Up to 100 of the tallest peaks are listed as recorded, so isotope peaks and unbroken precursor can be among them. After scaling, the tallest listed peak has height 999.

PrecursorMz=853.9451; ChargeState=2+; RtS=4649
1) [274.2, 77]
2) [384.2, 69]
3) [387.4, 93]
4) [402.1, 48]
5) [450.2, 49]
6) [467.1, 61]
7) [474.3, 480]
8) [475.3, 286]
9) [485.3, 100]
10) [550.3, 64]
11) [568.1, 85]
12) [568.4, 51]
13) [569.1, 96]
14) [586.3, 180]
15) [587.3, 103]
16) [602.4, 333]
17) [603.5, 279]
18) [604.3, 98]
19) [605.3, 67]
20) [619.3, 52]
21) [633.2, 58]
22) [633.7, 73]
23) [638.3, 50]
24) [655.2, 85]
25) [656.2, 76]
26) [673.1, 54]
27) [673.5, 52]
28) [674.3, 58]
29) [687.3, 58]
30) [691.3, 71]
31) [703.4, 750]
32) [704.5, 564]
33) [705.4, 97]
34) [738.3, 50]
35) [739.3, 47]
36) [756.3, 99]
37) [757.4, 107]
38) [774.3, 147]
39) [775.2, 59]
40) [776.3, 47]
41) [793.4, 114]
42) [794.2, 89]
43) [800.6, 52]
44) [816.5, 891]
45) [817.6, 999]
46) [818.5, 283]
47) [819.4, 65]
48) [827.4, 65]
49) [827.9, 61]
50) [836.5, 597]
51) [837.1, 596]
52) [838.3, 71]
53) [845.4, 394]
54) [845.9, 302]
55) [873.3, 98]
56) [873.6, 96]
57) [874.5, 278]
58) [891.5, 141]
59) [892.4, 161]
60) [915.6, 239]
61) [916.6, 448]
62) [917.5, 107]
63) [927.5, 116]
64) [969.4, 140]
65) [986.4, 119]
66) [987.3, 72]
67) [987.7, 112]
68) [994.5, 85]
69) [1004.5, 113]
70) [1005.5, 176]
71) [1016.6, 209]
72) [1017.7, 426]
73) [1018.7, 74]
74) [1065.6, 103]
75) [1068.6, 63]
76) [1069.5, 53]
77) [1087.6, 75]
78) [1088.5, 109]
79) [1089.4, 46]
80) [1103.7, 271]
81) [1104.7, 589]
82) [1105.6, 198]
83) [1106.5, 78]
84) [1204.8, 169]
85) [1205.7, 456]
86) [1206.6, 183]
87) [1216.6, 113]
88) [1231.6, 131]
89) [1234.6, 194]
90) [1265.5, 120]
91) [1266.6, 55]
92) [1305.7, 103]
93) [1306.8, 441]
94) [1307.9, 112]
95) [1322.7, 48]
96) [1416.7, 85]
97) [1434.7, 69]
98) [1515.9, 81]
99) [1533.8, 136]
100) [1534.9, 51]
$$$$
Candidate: AGDGTTTSTVLTQSLVR (almost certain, 99%)
Error: -5.3 ppm
Bonds covered: 11 of 16
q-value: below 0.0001
Protein match: Uncharacterized protein (AB1Y20_020727, A0AB34JUF9)
Protein's organism: Prymnesium parvum
Observed mass: 1705.876 Da
Order taken from the database: A1-T5, V16-R17
Peak labels:
274.2 → y2
384.2 → b5-18
387.4 → y3
402.1 → b5
474.3 → y4
485.3 → b6-18
586.3 → b7-18
602.4 → y5
673.5 → b8-18
674.3 → b8-17
691.3 → b8
703.4 → y6
774.3 → b9-18
775.2 → b9-18 isotope
816.5 → y7
845.4 → p-18(2+)
891.5 → b10
915.6 → y8
986.4 → b11-18
987.3 → b11-18 isotope
1004.5 → b11
1016.6 → y9
1087.6 → b12-18
1103.7 → y10
1204.8 → y11
1216.6 → b13-17
1305.7 → y12
1416.7 → b15-17

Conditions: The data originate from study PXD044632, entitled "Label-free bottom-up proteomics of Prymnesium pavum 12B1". Organism(s): Prymnesium parvum. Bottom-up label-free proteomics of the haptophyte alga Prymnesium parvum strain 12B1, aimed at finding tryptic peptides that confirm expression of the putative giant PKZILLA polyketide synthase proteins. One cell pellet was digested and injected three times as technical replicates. The sample: strain: 12B1; material: lyophilized cell pellet; extract: tryptic peptides (urea/SDS lysate). For digestion, trypsin was used. Acquired on Orbitrap Fusion with CID. Expect fragment mass errors of up to 0.5 m/z.